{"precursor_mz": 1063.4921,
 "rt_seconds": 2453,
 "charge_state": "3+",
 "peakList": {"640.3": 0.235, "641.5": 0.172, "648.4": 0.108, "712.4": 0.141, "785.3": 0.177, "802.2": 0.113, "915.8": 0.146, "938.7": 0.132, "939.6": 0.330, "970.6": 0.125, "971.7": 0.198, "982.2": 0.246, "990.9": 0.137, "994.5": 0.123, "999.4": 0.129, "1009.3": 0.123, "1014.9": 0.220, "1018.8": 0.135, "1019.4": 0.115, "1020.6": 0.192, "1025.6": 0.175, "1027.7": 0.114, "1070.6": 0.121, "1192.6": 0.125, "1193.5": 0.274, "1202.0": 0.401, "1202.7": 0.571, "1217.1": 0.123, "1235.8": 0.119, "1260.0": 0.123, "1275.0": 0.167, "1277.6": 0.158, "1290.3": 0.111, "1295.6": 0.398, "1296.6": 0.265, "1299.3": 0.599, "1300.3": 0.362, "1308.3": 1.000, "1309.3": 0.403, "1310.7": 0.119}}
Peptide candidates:
1) DEISKPN[Deamidated]GEN[Deamidated]PQPELDKPQAEDDHQVEK: tentative
2) DEISKPN[Deamidated]GENPQ[Deamidated]PELDKPQAEDDHQVEK: speculative
3) DEISKPNGEN[Deamidated]PQPELDKPQAEDDHQVEK isolated at M+1: speculative
4) DEISKPNGENPQ[Deamidated]PELDKPQAEDDHQVEK isolated at M+1: speculative
Species: Mesomycoplasma hyopneumoniae; Neutral mass: 3187.454 Da
Peak identities (top candidate):
- 1308.3: y23(2+)
- 1202.7: y21(2+)
- 1295.6: y11
- 939.6: y16(2+)
- 1296.6: y11 M+1
- 640.3: y5
- 785.3: b7
- 1275.0: b23(2+)
- 1277.6: y11-H2O
- 712.4: y12(2+)
- 999.4: y8
- 1260.0: y22(2+)
- 1070.6: y9
- 802.2: y21(3+)
- 648.4: y11(2+)

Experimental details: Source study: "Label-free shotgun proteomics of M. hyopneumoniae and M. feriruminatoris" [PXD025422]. Species in the dataset: Mesomycoplasma hyopneumoniae 232 and Mycoplasma feriruminatoris. Whole-proteome label-free shotgun comparison of a slow-growing mycoplasma (M. hyopneumoniae) and a fast-growing one (M. feriruminatoris) to study proteome features linked to growth rate. Cells of each species were grown in their own medium, lysed with urea or SDS buffer, with two biological replicates per condition and species. Experimental condition: strain: 232; material: cells; medium: Hayflick medium without glucose with 0.5% sodium pyruvate; time: 48 h growth. The digestion used trypsin. The fragmentation method was CID, and the measurements were made on LTQ Orbitrap Velos. MS2 resolution: low (0.5 m/z tolerance).